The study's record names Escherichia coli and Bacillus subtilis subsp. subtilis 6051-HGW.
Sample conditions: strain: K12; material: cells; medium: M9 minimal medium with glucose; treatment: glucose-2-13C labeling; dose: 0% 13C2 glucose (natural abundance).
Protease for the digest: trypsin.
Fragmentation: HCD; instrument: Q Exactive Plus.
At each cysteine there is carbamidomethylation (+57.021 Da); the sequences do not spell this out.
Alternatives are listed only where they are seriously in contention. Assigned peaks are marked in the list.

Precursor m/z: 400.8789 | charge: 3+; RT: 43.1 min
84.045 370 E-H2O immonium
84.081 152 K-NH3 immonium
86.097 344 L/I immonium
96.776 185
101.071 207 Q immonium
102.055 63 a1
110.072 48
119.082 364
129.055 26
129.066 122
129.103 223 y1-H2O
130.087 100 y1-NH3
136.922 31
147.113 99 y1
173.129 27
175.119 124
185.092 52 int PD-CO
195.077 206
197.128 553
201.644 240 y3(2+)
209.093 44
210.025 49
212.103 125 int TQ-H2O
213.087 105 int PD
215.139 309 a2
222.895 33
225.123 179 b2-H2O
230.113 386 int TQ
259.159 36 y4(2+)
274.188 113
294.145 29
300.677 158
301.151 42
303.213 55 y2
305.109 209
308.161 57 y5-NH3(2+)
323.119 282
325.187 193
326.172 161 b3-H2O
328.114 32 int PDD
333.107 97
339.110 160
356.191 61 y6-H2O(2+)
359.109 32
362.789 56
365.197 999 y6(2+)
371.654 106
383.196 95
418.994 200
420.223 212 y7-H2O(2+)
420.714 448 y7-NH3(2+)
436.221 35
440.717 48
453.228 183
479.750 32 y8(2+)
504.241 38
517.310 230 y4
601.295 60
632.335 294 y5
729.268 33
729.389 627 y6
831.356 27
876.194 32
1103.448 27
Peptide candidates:
* ELTQPDDVRK (prob. 99%)
Formula: C50H85N15O19; Theoretical neutral mass: 1199.6146 Da; Intensity explained: 60%; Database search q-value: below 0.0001; Organism: Escherichia coli; Neutral mass: 1199.615 Da; Order not fixed by the main ion series: E1-L2, T3-Q4